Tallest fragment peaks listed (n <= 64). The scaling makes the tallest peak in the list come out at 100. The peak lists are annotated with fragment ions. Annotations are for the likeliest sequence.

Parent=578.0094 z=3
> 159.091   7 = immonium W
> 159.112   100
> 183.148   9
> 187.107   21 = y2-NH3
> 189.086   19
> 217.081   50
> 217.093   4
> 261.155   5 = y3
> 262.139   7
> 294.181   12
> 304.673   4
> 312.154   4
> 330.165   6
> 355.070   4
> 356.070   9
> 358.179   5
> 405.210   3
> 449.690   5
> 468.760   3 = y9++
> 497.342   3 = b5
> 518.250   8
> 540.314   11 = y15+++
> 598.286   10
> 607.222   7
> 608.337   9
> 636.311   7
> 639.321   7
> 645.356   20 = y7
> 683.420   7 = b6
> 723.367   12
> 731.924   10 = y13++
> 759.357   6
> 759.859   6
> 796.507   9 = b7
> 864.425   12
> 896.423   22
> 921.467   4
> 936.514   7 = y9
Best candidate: IGVKVWIYKGDIVGGK
Probability correct: 90%
Calculated mass: 1731.0083 Da
Explained intensity: 22%
Bond coverage: 7 of 15
Protein: Small ribosomal subunit protein uS3 (rpsC, A0QSD7)
Protein positions: 196-211
Species: Mycolicibacterium smegmatis
Order not shown by the fragments: G2-V3, K4-V5, Y8-K9, G10-V13, G14-K16

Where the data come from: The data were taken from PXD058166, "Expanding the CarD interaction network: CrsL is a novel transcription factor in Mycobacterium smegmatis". Source organism: Mycolicibacterium smegmatis. The sample: material: cells; genotype: ApeB-FLAG; treatment: anhydrotetracycline induction; dose: 10 ng/mL anhydrotetracycline; time: stationary phase (24 h); medium: Middlebrook 7H9 with 0.2% glycerol and 0.05% Tween 80; extract: anti-FLAG immunoprecipitation eluate. The digestion used trypsin. Mass spectrometer: Orbitrap Fusion Lumos. Fragmentation method: HCD.